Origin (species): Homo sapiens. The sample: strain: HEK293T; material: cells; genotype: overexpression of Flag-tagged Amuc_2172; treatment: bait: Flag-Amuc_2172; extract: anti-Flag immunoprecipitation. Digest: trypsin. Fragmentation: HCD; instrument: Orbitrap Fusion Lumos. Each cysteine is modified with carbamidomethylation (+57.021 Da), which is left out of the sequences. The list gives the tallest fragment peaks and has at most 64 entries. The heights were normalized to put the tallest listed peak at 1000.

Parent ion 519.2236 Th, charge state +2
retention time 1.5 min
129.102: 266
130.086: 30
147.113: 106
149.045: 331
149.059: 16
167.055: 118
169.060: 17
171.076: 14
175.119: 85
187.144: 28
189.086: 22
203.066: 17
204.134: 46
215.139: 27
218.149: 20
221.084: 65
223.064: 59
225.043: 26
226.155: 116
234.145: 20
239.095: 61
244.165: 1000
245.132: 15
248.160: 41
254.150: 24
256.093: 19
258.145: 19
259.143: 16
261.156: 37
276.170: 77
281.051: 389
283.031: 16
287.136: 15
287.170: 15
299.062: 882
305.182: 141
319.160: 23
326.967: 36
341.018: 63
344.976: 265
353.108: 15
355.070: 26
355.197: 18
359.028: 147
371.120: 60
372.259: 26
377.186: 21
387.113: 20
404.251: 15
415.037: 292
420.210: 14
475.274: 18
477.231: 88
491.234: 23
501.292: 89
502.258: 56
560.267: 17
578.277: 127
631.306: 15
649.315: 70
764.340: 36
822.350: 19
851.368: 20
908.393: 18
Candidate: EGSDATGDGTK
Reliability: fairly high, 90%
Modified residues: none
Calculated monoisotopic mass: 1036.4309 Da
Mass error: +1.7 ppm
Share of listed intensity explained: 19%
Cleavages seen: 10 of 10
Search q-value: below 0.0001
Protein: Asparagine--tRNA ligase, cytoplasmic (NARS1, O43776)
Protein positions: 12-22
Taxon: Homo sapiens
Measured neutral mass: 1036.433 Da
Order not fixed by the main ion series: none
Explained peaks: 147.113 (y_1); 248.160 (y_2); 305.182 (y_3); 420.210 (y_4); 477.231 (y_5); 578.277 (y_6); 649.315 (y_7); 764.340 (y_8); 851.368 (y_9); 908.393 (y_10); 129.102 (y_1-H2O); 130.086 (y_1-NH3); 287.170 (y_3-H2O); 560.267 (y_6-H2O); 631.306 (y_7-H2O); 169.060 (b_2-H2O); 256.093 (b_3-H2O); 371.120 (b_4-H2O)